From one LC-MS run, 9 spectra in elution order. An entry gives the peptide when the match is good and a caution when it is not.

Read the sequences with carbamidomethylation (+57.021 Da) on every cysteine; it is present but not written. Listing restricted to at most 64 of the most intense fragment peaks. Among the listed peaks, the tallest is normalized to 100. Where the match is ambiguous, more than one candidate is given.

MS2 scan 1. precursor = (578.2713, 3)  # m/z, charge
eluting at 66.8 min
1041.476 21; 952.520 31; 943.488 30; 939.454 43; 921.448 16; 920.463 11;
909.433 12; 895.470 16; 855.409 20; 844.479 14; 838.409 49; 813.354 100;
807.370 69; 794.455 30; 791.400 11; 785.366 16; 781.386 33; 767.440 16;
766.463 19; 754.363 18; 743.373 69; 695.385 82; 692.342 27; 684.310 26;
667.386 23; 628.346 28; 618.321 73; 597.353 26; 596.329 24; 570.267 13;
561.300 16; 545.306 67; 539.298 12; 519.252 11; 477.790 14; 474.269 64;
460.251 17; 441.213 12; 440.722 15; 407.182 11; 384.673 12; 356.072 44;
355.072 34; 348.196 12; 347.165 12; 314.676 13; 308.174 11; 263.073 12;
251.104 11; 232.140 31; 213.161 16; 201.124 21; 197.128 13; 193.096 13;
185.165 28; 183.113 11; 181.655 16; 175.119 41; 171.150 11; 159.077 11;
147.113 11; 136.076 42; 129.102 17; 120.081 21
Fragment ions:
175.119 → y1
474.269 → y4
545.306 → y5
692.342 → y6
807.370 → y7
920.463 → y8
308.174 → b3
570.267 → b5
684.310 → b6
813.354 → b7
407.182 → b7^2
1041.476 → b9
628.346 → y6-64
743.373 → y7-64
785.366 → a7
120.081 → imm. F
Shortlist:
1. IGHFDNEIDM[Oxidation]AGLER (confidence 99%)
Mods: oxidation on M10 | Error: +2.0 ppm | Neutral mass: 1731.792 Da

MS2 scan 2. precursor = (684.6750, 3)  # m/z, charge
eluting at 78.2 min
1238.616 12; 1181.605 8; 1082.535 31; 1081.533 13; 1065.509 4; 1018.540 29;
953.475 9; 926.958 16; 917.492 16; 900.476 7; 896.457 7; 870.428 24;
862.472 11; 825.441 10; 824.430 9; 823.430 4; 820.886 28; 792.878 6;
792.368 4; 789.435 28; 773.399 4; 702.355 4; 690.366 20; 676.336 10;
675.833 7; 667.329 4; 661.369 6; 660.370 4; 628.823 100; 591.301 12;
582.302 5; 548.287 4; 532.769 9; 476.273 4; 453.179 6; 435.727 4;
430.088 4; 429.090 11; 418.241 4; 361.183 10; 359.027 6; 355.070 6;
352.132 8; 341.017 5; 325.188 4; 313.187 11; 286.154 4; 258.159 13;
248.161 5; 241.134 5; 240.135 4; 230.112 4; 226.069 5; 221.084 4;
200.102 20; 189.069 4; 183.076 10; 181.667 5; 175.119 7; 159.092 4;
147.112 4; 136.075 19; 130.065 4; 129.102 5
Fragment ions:
175.119 → y1
361.183 → y3
628.823 → y10^2
792.368 → y13^2
820.886 → y14^2
870.428 → y15^2
926.958 → y16^2
200.102 → b2
313.187 → b3
286.154 → y2-18
1238.616 → y10-18
183.076 → b2-17
159.092 → imm. W
Shortlist:
1. AQLVGPDDPRPW[Dioxidation]LVDGER (confidence 35%)
Neutral mass: 2051.003 Da

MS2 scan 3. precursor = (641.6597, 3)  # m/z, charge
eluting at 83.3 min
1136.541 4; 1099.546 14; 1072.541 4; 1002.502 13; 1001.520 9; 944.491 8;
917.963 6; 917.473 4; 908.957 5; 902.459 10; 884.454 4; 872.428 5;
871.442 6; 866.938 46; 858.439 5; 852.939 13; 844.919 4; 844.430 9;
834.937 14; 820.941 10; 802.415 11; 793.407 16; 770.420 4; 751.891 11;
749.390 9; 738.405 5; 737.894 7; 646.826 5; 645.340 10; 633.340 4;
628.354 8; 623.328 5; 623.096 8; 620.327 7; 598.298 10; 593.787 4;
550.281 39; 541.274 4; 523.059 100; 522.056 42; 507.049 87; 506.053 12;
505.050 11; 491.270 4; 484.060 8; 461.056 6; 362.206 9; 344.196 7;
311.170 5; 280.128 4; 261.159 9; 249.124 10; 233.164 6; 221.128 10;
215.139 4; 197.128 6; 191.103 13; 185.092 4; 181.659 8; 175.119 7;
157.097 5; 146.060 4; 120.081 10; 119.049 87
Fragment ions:
191.103 → y2
902.459 → y8
1001.520 → y9
645.340 → b5
1136.541 → b9
646.826 → b10^2
751.891 → b12^2
802.415 → b13^2
866.938 → b14^2
917.473 → b15^2
884.454 → y8-18
1072.541 → b9-64
793.407 → b13-18^2
908.957 → b15-17^2
620.327 → prec-64^3
Shortlist:
1. LRDLM[Oxidation]SW[Trp->Kynurenin]VDRPITETA (confidence 85%)
Mods: oxidation on M5 and oxidation to kynurenine on W7 | Error: +0.3 ppm | Neutral mass: 1921.957 Da

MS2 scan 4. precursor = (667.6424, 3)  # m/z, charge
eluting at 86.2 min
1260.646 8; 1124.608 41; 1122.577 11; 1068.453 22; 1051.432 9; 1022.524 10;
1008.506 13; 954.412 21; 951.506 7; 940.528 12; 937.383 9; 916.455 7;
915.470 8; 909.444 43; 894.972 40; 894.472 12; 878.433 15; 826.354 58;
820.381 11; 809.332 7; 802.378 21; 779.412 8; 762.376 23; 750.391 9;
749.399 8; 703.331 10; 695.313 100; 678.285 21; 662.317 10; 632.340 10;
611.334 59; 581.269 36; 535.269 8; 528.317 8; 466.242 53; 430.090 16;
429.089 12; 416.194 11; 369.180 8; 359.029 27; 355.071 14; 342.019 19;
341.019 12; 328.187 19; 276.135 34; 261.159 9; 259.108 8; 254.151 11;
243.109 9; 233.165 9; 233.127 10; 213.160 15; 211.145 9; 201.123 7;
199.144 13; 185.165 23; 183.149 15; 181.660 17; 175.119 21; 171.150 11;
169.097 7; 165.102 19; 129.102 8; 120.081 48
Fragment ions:
175.119 → y1
466.242 → y4
581.269 → y5
695.313 → y6
826.354 → y7
954.412 → y8
1068.453 → y9
276.135 → b2
662.317 → b6
820.381 → b8
678.285 → y6-17
809.332 → y7-17
937.383 → y8-17
1051.432 → y9-17
259.108 → b2-17
416.194 → b4-18
802.378 → b8-18
243.109 → int NQ
120.081 → imm. F
Shortlist:
1. FQSALDGTLNQMNN[Deamidated]GSFR (confidence 99%)
Mods: deamidation on N14 | Error: -0.2 ppm | Neutral mass: 1999.905 Da

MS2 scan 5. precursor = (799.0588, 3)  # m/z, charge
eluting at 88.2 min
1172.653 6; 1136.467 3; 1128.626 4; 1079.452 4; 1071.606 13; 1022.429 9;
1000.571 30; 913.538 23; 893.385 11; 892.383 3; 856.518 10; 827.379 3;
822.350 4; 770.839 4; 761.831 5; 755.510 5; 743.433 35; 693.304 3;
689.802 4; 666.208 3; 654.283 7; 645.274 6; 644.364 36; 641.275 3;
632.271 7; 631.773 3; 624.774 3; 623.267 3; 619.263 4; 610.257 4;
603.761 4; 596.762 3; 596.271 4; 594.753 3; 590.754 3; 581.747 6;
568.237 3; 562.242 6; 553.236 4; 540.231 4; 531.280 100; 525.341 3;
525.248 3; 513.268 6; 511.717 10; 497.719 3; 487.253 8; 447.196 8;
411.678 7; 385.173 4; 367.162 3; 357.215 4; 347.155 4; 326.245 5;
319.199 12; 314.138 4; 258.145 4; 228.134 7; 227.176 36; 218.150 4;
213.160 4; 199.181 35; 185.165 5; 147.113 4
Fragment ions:
147.113 → y1
218.150 → y2
319.199 → y3
531.280 → y5
644.364 → y6
743.433 → y7
856.518 → y8
913.538 → y9
1000.571 → y10
1071.606 → y11
1172.653 → y12
227.176 → b2
326.245 → b3
525.341 → b5
892.383 → b8
513.268 → y5-18
199.181 → a2
185.165 → int LV-28
213.160 → int LV
228.134 → int VQ
258.145 → int SGL
314.138 → int PDT
357.215 → int SGLV
385.173 → int PDTA
Shortlist:
1. ILVQANEAETTTASGLVIPDTAK with an iron(III) ion in place of three protons (+52.911 Da); the site is not settled (confidence 90%)
Neutral mass: 2394.155 Da

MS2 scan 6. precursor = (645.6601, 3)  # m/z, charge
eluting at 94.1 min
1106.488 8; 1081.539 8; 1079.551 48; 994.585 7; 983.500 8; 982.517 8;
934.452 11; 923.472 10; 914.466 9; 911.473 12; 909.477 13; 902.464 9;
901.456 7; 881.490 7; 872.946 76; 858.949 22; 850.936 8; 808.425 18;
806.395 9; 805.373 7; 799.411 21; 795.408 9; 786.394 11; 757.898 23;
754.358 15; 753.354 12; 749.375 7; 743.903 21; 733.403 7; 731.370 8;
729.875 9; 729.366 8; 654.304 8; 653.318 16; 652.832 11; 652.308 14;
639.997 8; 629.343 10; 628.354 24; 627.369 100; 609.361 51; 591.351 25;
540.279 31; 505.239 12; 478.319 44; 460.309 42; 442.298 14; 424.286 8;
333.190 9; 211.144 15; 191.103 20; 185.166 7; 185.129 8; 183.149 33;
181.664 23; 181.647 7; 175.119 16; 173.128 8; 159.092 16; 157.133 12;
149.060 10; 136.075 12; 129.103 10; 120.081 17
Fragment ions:
191.103 → y2
902.464 → y8
629.343 → b5
934.452 → b7
652.832 → b10^2
757.898 → b12^2
808.425 → b13^2
872.946 → b14^2
923.472 → b15^2
749.375 → b12-17^2
799.411 → b13-18^2
914.466 → b15-18^2
639.997 → prec-17^3
159.092 → imm. W
Shortlist:
1. LRDLMSW[Dioxidation]VDRPITETA (confidence 80%)
2. LRDLM[Dioxidation]SWVDRPITETA (confidence 5%)
The peaks do not settle the modification site.
Neutral mass: 1933.958 Da

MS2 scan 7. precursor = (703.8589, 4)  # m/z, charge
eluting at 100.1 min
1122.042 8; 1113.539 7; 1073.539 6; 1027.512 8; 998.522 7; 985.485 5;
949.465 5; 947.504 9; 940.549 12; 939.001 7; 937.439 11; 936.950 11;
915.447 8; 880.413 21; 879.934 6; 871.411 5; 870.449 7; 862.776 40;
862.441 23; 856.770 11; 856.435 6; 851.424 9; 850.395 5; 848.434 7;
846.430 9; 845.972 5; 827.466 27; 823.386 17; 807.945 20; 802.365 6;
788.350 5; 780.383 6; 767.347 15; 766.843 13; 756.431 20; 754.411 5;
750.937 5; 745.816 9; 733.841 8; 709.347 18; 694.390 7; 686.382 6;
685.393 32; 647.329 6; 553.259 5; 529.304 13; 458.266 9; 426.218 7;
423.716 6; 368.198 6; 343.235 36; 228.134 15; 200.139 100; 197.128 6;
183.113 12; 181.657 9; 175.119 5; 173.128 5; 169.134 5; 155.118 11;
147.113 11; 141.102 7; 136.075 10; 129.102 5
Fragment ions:
147.113 → y1
343.235 → y3
458.266 → y4
529.304 → y5
685.393 → y7
756.431 → y8
827.466 → y9
940.549 → y10
870.449 → y17^2
862.441 → y26^3
228.134 → b2
647.329 → b7
1073.539 → b11
880.413 → b17^2
936.950 → b18^2
129.102 → y1-18
856.435 → b9-18
871.411 → b17-18^2
200.139 → a2
169.134 → int PV-28
197.128 → int PV
136.075 → imm. Y
862.776 → y26^3 iso1
Shortlist:
1. NLPAGHGLNAQTGVYEDLLAAGVADPVK with a sodium ion in place of a proton (+21.982 Da) (unlocalised) (confidence 40%)
Neutral mass: 2811.406 Da

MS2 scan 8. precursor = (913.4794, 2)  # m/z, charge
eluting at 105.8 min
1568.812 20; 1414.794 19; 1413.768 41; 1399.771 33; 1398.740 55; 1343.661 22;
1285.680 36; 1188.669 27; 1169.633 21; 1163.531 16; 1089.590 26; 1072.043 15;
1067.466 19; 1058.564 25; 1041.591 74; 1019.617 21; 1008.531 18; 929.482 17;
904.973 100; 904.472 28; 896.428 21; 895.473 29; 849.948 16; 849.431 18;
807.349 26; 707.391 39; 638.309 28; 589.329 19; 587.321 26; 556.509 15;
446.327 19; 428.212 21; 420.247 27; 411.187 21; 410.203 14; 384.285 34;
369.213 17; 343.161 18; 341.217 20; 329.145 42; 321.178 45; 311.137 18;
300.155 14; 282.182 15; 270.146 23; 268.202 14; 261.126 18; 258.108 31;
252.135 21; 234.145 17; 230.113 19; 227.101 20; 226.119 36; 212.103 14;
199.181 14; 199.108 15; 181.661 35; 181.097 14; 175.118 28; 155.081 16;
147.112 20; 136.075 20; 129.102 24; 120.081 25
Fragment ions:
147.112 → y1
234.145 → y2
321.178 → y3
420.247 → y4
1019.617 → y9
1285.680 → y11
1398.740 → y12
258.108 → b2
329.145 → b3
428.212 → b4
807.349 → b7
1067.466 → b9
129.102 → y1-18
311.137 → b3-18
410.203 → b4-18
411.187 → b4-17
1163.531 → b10-17
230.113 → a2
904.472 → prec-18^2
904.973 → prec-17^2
300.155 → int EAV
136.075 → imm. Y
Shortlist:
1. QEAVLEDPYILLVSSK with a sodium ion in place of a proton (+21.982 Da); the site is not settled (confidence 90%)
Neutral mass: 1824.944 Da

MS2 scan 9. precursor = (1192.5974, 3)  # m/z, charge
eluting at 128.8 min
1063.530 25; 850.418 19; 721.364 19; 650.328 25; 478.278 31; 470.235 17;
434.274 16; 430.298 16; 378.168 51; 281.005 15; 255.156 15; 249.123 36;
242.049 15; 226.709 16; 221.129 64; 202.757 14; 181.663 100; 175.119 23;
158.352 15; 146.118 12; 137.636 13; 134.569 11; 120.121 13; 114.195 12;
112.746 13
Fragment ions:
175.119 → y1
478.278 → y3
650.328 → y5
721.364 → y6
850.418 → y7
1063.530 → y9
249.123 → b2
378.168 → b3
221.129 → a2
Shortlist:
1. TFEIPEDGVANIVDVATGEVLLTENVEAGDIW[Trp->Kynurenin]R (confidence 40%)
Neutral mass: 3574.770 Da

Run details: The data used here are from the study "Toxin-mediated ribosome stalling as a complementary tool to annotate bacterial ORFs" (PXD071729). This sample is of Mycobacterium tuberculosis H37Rv origin. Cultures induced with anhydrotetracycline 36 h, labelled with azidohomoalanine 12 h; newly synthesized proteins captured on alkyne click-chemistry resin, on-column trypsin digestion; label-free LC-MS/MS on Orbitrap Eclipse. Cleaved with trypsin. Measurements were performed with Orbitrap Eclipse as the instrument.